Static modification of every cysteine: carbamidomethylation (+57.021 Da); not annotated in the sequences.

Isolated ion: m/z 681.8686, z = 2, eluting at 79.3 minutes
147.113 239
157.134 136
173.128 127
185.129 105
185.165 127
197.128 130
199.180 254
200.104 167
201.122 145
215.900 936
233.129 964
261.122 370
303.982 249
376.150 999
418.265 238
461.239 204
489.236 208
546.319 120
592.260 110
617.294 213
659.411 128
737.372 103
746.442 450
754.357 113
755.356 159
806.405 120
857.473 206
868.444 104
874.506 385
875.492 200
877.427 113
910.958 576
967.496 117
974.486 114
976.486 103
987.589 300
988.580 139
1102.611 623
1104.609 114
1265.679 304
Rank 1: PYDLQSLQSALK (99%)
Elemental formula: C61H99N15O20
Explained intensity: 61%
Bond coverage: 9 of 11
Source protein: Epithelial cell adhesion molecule (EPCAM, Q3T0L5)
Position in protein: 156-167
Stretches of unproven order: S9-L11
Annotation:
  147.113 y1
  157.134 int. AL-CO
  173.128 int. SL-CO
  185.129 int. AL
  201.122 int. SL
  233.129 a2
  261.122 b2
  376.150 b3
  418.265 y4
  461.239 a4
  489.236 b4
  546.319 y5
  617.294 b5
  659.411 y6
  746.442 y7
  857.473 y8-NH3
  874.506 y8
  987.589 y9
  1102.611 y10
  1265.679 y11

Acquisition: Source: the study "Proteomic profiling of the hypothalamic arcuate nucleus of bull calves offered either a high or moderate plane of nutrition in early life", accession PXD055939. The sample derives from Bos taurus. The sample: material: hypothalamic arcuate nucleus. The protease used was trypsin. Acquired on Q Exactive HF with HCD.